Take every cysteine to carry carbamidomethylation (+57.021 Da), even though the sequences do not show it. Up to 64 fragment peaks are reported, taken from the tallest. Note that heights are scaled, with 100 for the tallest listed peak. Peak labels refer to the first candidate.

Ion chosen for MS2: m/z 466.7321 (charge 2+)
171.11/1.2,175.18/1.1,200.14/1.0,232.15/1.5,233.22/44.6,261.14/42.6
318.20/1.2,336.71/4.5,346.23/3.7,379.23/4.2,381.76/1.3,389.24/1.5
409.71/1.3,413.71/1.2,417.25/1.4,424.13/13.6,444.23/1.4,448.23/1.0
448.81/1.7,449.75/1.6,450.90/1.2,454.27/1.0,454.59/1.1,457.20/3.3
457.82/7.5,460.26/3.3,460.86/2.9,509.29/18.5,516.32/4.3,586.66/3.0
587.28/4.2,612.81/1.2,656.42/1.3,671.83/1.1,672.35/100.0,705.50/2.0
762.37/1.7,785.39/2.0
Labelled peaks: a2 = 233.22; b2 = 261.14; y5^2+ = 336.71; y3 = 346.23; b3 = 424.13; precursor-H2O^2+ = 457.82; y4 = 509.29; b4 = 587.28; y5 = 672.35; y6 = 785.39
Interpretation: FLYYNGR, almost certain, 99%
PTMs: none
Error: -6.0 ppm
Backbone bonds with an ion: 4 of 6
Organism: Prymnesium parvum
Residues the ladder does not order: N5-R7

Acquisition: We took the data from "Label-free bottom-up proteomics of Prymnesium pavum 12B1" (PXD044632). The sample originates from Prymnesium parvum. Sample details: strain: 12B1; material: lyophilized cell pellet; extract: tryptic peptides (urea/SDS lysate). Proteolysis: trypsin. Fragmentation: CID; instrument: Orbitrap Fusion. MS2 resolution: low (0.5 m/z tolerance).